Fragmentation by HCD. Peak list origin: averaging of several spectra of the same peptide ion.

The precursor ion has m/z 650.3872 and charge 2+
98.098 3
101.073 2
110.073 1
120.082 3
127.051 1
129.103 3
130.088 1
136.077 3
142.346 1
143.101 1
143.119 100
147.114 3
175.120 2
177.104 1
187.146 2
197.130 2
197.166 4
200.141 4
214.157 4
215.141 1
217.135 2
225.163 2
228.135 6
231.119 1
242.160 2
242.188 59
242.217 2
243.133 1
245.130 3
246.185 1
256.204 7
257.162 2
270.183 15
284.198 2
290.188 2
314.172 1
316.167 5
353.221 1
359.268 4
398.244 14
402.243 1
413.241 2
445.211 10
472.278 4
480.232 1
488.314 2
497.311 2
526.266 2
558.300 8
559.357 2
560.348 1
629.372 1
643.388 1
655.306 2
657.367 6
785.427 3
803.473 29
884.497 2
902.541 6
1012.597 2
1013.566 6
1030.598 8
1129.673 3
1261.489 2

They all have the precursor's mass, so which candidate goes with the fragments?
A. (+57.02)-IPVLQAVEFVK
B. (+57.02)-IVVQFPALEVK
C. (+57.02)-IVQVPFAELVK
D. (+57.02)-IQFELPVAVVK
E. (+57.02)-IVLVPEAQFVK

Chosen: C ((+57.02)-IVQVPFAELVK). For the b and y ions, the match counts are 3 for A, 10 for B, 13 for C, 5 for D and 5 for E.

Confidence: firm, 99%
Peak assignments: 101.07 -> immonium Q, 120.08 -> immonium F, 129.10 -> y1-18, 130.09 -> y1-17, 143.12 -> a1, 147.11 -> y1, 197.13 -> internal-VP, 200.14 -> internal-VQ-28, 215.14 -> internal-EL-28, 217.14 -> internal-PF-28, 228.14 -> internal-VQ, 242.19 -> a2, 243.13 -> internal-EL, 245.13 -> internal-PF, 246.19 -> y2, 270.18 -> b2, 314.17 -> internal-AEL, 316.17 -> internal-PFA, 359.27 -> y3, 398.24 -> b3, 402.24 -> y7^2, 413.24 -> internal-AELV, 445.21 -> internal-PFAE, 488.31 -> y4, 497.31 -> b4, 558.30 -> internal-PFAEL, 559.36 -> y5, 657.37 -> internal-PFAELV, 803.47 -> y7, 902.54 -> y8, 1012.60 -> y9-18, 1013.57 -> y9-17, 1030.60 -> y9, 1129.67 -> y10